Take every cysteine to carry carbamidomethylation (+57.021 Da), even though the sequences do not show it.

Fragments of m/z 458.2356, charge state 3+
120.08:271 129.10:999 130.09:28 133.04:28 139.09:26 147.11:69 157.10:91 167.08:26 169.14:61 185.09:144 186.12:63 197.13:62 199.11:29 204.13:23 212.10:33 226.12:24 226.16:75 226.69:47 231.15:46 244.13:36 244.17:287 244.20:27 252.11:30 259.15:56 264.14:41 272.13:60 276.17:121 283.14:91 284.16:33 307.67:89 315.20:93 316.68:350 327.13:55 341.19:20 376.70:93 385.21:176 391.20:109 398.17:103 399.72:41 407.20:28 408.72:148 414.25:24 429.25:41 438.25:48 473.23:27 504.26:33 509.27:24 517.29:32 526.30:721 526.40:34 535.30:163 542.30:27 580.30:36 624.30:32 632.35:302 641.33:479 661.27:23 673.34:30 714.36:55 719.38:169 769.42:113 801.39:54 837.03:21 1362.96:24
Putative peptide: KKNSDDAPWSPK [likely, 70%]; NVTLCGHLHHGK [long shot, 5%]; another sequence or form [long shot, 25%]
The fragments do not clearly separate these candidates.
Precursor neutral mass: 1371.685 Da
Identified fragments, taking the likeliest candidate: y1 147.11; y2 244.17; y5^2 307.67; b2^2 129.10; b3^2 186.12; y1-NH3 130.09; y2-H2O 226.16; y3-H2O^2 157.10
Probable second peptide in the scan: FKDPNAPK (2+, m/z 458.75): b2 276.17; y3 315.20; b3 391.20; y5 526.30; y6 641.33; y7 769.42

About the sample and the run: The analysed material came from Homo sapiens. Sample details: strain: HEK293T; material: nuclear extract; extract: pull-down with biotinylated G4-containing core promoter DNA; treatment: vehicle (DMSO). Peptides were generated by digestion with trypsin. For these measurements the instrument was Orbitrap Exploris 480 and fragmentation was done by HCD.